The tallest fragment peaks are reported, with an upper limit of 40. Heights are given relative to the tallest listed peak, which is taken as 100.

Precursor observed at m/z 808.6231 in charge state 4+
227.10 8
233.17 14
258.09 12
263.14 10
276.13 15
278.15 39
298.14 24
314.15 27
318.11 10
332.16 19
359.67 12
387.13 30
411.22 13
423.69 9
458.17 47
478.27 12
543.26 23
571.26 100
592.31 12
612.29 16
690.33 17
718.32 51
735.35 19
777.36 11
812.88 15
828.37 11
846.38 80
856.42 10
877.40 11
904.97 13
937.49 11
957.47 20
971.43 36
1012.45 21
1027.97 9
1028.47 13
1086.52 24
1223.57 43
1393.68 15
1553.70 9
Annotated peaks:
m/z 278.15: y2+ +MK
m/z 478.27: y4+ +SI
m/z 592.31: y5+ +N
m/z 856.42: y7+ +TY
m/z 957.47: y8+ +T
m/z 1086.52: y9+ +E
m/z 1223.57: y10+ +H
m/z 612.29: y10++
m/z 1393.68: y12+ +GI
m/z 1553.70: y13+ +C[+57.0215]
m/z 777.36: y13++
m/z 812.88: y14++ +A
m/z 877.40: y15++ +E
m/z 971.43: y17++ +GM
m/z 1027.97: y18++ +L
m/z 258.09: b2+ +C[+57.0215]P
m/z 387.13: b3+ +E
m/z 458.17: b4+ +A
m/z 571.26: b5+ +L
m/z 718.32: b6+ +F
m/z 846.38: b7+ +Q
m/z 828.37: b7-H2O+
m/z 1012.45: b9-H2O+
m/z 543.26: a5+
m/z 690.33: a6+
m/z 227.10: internal PE
m/z 276.13: internal FQ
m/z 298.14: internal PEA
m/z 314.15: internal PSF-H2O
m/z 318.11: internal GME
m/z 332.16: internal PSF
m/z 411.22: internal PEAL
m/z 1028.47: y18++ iso1
Candidate sequences:
1. C[+57.0215]PEALFQPSFLGMEAC[+57.0215]GIHETTYNSIMK - high
Mods: carbamidomethylation on C1 and carbamidomethylation on C16
Elemental formula: C141H215N35O44S4
Calculated monoisotopic mass: 3230.4545 Da
Mass error: +2.7 ppm
Intensity explained: 90%
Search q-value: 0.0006
Residues the ladder does not order: C1-P2, P8-F10, G12-M13, G17-I18, T22-Y23, S25-I26, M27-K28

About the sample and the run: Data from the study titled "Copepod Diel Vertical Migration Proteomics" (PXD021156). Recorded for this sample: organism: Pleuromamma xiphias; material: whole body (single copepod); setting: open ocean, subtropical Atlantic, plankton tow. Proteins were digested with trypsin. Instrument and fragmentation method: Q Exactive, HCD.